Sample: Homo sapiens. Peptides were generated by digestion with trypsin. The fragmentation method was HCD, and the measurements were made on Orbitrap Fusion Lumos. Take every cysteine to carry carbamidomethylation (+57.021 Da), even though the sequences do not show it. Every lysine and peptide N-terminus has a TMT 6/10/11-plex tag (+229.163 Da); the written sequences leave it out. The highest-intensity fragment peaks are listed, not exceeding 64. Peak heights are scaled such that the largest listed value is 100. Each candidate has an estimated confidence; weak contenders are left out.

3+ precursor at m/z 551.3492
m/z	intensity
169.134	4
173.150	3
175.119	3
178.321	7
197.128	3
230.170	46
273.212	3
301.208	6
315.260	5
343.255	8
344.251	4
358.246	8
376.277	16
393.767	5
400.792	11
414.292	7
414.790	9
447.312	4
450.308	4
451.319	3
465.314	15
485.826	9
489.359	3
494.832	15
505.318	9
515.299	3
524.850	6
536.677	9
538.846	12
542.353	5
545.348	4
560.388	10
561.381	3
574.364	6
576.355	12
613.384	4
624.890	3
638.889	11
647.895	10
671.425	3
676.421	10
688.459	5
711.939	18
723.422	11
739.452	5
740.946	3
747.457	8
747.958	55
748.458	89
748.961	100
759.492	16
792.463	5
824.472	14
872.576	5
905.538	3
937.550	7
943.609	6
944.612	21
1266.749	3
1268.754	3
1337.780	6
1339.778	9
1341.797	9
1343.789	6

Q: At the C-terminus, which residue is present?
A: Residue: lysine (K).

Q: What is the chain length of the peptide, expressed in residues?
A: Its length is 9 residues.

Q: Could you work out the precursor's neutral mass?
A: 1651.026 Da, the result of (m/z minus 1.00728) times 3.

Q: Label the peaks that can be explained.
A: y1 +K at 376.277; y2 +E at 505.318; y3 +A at 576.355; y4 +F at 723.422; y5 +T at 824.472; y6 +I at 937.550; y8^2 +GK at 676.421; b1 +A at 301.208; b3^2 +GK at 358.246; b4^2 +I at 414.790; b5^2 +T at 465.314; b6^2 +F at 538.846; b7^2 +A at 574.364; b8^2 +E at 638.889; a1 at 273.212; parent-18^3 at 545.348; intact tag at 230.170

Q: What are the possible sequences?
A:
1. AGKITFAEK, 99%

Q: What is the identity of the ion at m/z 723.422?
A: The ion y4 gives the peak at m/z 723.422; it corresponds to the last 4 residues (FAEK), charge 1+.